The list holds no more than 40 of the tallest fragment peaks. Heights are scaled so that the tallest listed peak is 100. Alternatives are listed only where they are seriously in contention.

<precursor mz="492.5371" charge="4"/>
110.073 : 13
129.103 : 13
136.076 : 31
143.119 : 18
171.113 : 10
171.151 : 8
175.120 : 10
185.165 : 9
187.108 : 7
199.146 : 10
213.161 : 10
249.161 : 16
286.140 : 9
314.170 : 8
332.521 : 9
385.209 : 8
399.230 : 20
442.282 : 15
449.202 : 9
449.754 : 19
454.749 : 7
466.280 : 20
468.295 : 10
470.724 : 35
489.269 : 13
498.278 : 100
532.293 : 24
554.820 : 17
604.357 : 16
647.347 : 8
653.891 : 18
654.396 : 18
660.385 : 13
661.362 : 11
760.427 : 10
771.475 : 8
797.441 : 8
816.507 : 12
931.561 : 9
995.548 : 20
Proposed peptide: IYGLDVVVIPTHKPM[Oxidation]IR
Est. probability: 0.99
Modifications: oxidation on M15
Calculated mass: 1966.1074 Da
Intensity explained: 82%
Backbone bonds with an ion: 9 of 16
Observed mass: 1966.119 Da
Order not shown by the fragments: I1-V6, P14-I16
Explained peaks:
imm H 110.073
imm Y 136.076
GL-CO internal 143.119
GL internal 171.113
VV-CO internal 171.151
y1 175.120
VI-CO internal 185.165
VV internal 199.146
VI internal 213.161
a2 249.161
GLD internal 286.140
DVV internal 314.170
y8^3 332.521
GLDV internal 385.209
y6^2 399.230
YGLD internal 449.202
y7^2 449.754
y8-CH4SO^2 466.280
y4-CH4SO 468.295
y8-H2O^2 489.269
y8^2 498.278
y4 532.293
y9^2 554.820
y10^2 604.357
y11^2 653.891
y11^2 isotope 654.396
y5 660.385
b6 661.362
b7 760.427
y6 797.441
y8 995.548

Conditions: Source species: Desulfofundulus sp. TPOSR. Conditions of this sample: strain: TPOSR (DSM 110707); genome: GCF_011393055.1; material: cells; treatment: lactate (20 mM) as electron donor; time: mid-exponential phase. The enzyme used for digestion was trypsin. Measured on Orbitrap Exploris 480 (HCD).